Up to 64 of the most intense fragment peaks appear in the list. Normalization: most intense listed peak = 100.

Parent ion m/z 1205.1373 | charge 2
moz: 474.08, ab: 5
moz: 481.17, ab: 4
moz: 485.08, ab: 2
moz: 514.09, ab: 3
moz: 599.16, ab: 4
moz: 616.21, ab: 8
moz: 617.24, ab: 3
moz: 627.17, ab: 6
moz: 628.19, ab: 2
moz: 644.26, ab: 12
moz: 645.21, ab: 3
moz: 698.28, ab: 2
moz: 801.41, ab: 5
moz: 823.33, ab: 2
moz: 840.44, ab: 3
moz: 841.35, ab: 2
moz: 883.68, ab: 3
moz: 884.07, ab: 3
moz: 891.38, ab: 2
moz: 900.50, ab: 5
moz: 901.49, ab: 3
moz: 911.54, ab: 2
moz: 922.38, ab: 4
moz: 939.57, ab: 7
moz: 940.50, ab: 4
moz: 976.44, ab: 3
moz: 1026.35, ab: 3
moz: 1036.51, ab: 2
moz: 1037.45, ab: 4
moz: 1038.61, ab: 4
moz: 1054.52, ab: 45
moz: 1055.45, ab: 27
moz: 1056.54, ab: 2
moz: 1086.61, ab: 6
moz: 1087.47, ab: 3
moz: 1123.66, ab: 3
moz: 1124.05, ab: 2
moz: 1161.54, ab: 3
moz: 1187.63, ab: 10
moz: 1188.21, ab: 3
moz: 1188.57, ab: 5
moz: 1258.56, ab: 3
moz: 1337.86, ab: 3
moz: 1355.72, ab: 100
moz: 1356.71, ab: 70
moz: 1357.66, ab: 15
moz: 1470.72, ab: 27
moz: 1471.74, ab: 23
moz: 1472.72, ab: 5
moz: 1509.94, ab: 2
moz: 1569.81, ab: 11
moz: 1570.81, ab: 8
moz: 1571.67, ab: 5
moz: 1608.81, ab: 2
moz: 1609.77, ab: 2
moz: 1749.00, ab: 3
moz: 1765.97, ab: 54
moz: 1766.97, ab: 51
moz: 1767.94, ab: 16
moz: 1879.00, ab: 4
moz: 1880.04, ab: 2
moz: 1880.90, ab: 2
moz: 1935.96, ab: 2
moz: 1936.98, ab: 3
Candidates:
- YPVGNLPVVDPATGEVLVDELGR (0.99)
Elemental formula: C108H173N27O35
Precursor error: +0.5 ppm
Intensity explained: 82%
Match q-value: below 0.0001
Peak identities: 801.41 y7, 900.50 y8, 1086.61 y10, 1187.63 y11, 1258.56 y12, 1355.72 y13, 1470.72 y14, 1569.81 y15, 1765.97 y17, 1879.00 y18, 644.26 b6, 840.44 b8, 939.57 b9, 1054.52 b10, 1608.81 b16, 1935.96 b19, 514.09 b5-NH3, 627.17 b6-NH3, 823.33 b8-NH3, 922.38 b9-NH3, 1036.51 b10-H2O, 1037.45 b10-NH3, 911.54 a9, 628.19 b6-NH3 isotope, 645.21 b6 isotope, 841.35 b8 isotope, 901.49 y8 isotope, 940.50 b9 isotope, 1055.45 b10 isotope, 1087.47 y10 isotope, 1356.71 y13 isotope, 1471.74 y14 isotope, 1570.81 y15 isotope, 1609.77 b16 isotope, 1766.97 y17 isotope, 1880.04 y18 isotope, 1936.98 b19 isotope

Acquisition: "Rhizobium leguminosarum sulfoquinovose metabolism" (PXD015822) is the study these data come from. The sample was prepared from Rhizobium cf. leguminosarum. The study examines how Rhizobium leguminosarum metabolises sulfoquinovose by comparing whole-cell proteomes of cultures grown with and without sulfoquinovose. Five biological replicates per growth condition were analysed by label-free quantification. Sample details: material: whole cell lysate; treatment: sulfoquinovose. Digestion protease: trypsin. The measurements used LTQ Orbitrap Elite as the mass spectrometer and CID for fragmentation. The fragment scans are low resolution (about ±0.5 m/z).